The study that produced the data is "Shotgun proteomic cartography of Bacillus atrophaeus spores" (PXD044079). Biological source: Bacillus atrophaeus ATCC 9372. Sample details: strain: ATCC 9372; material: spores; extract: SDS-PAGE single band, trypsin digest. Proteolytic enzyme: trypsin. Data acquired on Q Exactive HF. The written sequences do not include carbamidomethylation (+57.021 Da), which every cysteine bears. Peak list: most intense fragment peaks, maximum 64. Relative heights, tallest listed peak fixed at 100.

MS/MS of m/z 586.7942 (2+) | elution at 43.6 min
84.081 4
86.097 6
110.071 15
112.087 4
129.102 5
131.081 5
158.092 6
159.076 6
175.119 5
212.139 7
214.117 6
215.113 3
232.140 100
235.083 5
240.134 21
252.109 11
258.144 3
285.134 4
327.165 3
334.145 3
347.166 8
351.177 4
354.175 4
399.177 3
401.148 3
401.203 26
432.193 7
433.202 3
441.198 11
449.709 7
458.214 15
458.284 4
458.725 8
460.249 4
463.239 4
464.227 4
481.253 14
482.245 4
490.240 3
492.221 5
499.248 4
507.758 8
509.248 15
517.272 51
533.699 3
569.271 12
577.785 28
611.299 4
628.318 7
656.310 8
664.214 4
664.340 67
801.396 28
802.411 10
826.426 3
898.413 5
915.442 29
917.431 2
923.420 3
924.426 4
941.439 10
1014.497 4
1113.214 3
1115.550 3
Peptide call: GTVNHFGLDGR
Estimated confidence: 99%
Modifications: none | Molecular formula: C50H77N17O16 | Calculated monoisotopic mass: 1171.5734 Da | Share of listed intensity explained: 80% | Backbone bonds with an ion: 10 of 10 | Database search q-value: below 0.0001 | Protein: 8-amino-7-ketopelargonate synthase (BATR1942_06300, A0ABM5LWI7) | Protein's organism: Bacillus atrophaeus | Order not shown by the fragments: none
Fragment ions: 175.119 (y1), 232.140 (y2), 347.166 (y3), 460.249 (y4), 517.272 (y5), 664.340 (y6), 801.396 (y7), 401.203 (y7++), 915.442 (y8), 1014.497 (y9), 507.758 (y9++), 1115.550 (y10), 159.076 (b2), 258.144 (b3), 509.248 (b5), 656.310 (b6), 826.426 (b8), 941.439 (b9), 158.092 (y1-NH3), 215.113 (y2-NH3), 898.413 (y8-NH3), 449.709 (y8-NH3++), 499.248 (y9-NH3++), 240.134 (b3-H2O), 354.175 (b4-H2O), 492.221 (b5-NH3), 924.426 (b9-NH3), 131.081 (a2), 481.253 (a5), 628.318 (a6), 577.785 (precursor-H2O++), 214.117 (int. VN), 252.109 (int. NH), 285.134 (int. HF), 351.177 (int. VNH), 399.177 (int. NHF), 86.097 (immonium L/I), 110.071 (immonium H), 112.087 (immonium R-NH3)